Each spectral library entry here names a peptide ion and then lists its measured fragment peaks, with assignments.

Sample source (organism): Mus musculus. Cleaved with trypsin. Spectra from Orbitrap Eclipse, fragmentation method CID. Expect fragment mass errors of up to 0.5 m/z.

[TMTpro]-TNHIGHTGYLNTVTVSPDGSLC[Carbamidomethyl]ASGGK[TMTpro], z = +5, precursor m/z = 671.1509
326.67 7
451.46 17 y1
508.61 34 y2
532.92 25
539.00 30
547.55 4 y3-H2O
562.28 4
565.78 74 y3
571.99 28 b13³⁺
599.62 44
605.59 24 b14³⁺
613.71 4
626.57 4
630.93 3
632.64 100
634.62 5
635.74 4
638.53 18
649.06 4
649.85 7
650.67 7
652.58 24 y4
653.37 12
655.92 7
658.27 8
659.07 4
661.68 19
662.53 4
693.36 4
697.78 16
707.27 15
707.99 4
711.88 10
720.68 48 y12²⁺
723.47 5 y5
726.40 6
757.12 7
770.23 14 y13²⁺
780.66 9
786.42 7
798.62 7
807.63 15 b12²⁺
811.59 8
818.04 6
820.76 55 y14²⁺
824.11 8 b21³⁺
847.12 7
848.20 5
856.98 21 b13²⁺
857.66 21
875.57 4
877.46 17 b22³⁺
883.69 6 y6
895.09 4
898.69 5
901.09 21 b23³⁺
907.71 7 b14²⁺
908.46 4
914.53 5
926.50 6
929.73 3
957.06 8 b15²⁺
957.76 7
1001.16 4
Confidence: very high

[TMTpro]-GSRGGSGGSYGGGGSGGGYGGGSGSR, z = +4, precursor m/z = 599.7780
319.40 12 y3
456.20 20
463.58 6 y5
486.95 5
489.95 8
490.42 8
496.12 20
499.74 8
509.42 14
514.95 8
520.24 11 y6
525.81 6
528.24 7
534.23 16
540.85 5
546.96 7
547.44 11
553.21 32
556.65 5
564.67 6
565.06 11
566.72 6
569.75 5
573.91 11
575.25 7
576.76 9
577.74 100 a3 or y7
579.14 8
586.17 17
586.95 6
587.44 11 b3-H2O
588.50 15 b3-NH3
591.11 68
592.00 7
592.73 6
607.70 8
614.73 8
620.50 7
626.57 22
637.23 8
642.79 14
643.42 6
664.34 13
671.88 8
684.67 6
690.17 10
693.61 24
699.91 15 b14²⁺
700.43 17
706.83 6
735.52 15
743.57 39 b15²⁺
772.46 18
775.55 10
797.39 8 y9
799.49 6
800.31 13
819.94 16
820.67 5
828.90 45 b18²⁺
829.52 70
854.50 14 y10
911.35 6
930.35 5
Confidence: very high